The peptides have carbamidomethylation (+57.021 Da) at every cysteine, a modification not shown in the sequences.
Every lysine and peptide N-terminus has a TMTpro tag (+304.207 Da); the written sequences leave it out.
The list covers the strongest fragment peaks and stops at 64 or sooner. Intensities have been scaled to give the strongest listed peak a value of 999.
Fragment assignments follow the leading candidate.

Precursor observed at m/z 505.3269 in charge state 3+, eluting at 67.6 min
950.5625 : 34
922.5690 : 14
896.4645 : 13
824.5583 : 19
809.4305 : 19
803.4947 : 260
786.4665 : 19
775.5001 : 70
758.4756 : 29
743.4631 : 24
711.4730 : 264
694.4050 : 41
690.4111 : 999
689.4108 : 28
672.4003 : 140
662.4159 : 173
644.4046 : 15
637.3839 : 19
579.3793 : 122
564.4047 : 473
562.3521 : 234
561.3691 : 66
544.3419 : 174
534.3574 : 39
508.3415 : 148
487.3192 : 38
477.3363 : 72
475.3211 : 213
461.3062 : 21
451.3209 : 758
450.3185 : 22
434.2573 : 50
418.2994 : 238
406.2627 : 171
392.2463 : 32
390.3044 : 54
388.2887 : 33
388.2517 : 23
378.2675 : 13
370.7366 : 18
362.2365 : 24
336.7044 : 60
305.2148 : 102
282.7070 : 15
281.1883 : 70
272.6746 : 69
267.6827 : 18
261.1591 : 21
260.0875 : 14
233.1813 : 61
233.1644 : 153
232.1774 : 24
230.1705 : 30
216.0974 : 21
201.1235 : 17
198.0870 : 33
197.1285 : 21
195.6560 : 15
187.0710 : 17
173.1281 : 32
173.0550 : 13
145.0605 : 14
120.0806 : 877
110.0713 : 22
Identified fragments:
120.0806: imm. F
145.0605: GS internal
198.0870: SQ-H2O internal
216.0974: SQ internal
233.1644: IF-CO internal
261.1591: IF internal
282.7070: y2++
305.2148: intact tag
390.3044: a1
418.2994: b1
451.3209: y1
475.3211: b2
534.3574: a3
544.3419: b3-H2O
562.3521: b3
564.4047: y2
662.4159: a4
672.4003: b4-H2O
690.4111: b4
711.4730: y3
775.5001: a5
786.4665: b5-NH3
803.4947: b5
824.5583: y4
922.5690: a6
950.5625: b6
ID: LGSQIFIK - 0.99
Modifications: only the fixed ones | Calculated monoisotopic mass: 1512.9525 Da | Mass error: +4.2 ppm | Explained intensity: 78% | Bonds covered: 7 of 7 | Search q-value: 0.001 | From protein: Tight junction protein ZO-3 (TJP3, O95049) | Organism: Homo sapiens | Residues whose order the peaks leave open: none

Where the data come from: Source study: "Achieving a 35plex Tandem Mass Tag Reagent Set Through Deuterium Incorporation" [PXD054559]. Sample from Homo sapiens. The study extends TMTpro isobaric tagging to a 35-plex set by adding deuterium-containing reporter variants, normalising non-deuterated and deuterated channels as separate sub-plexes joined by a bridge channel. The approach was applied to compare protein expression between human cell lines and to a cysteine chemoproteomics experiment for compounds binding Pin1 cysteine-113. Conditions of this sample: material: cells. Digest: trypsin. How were the ions fragmented? By HCD.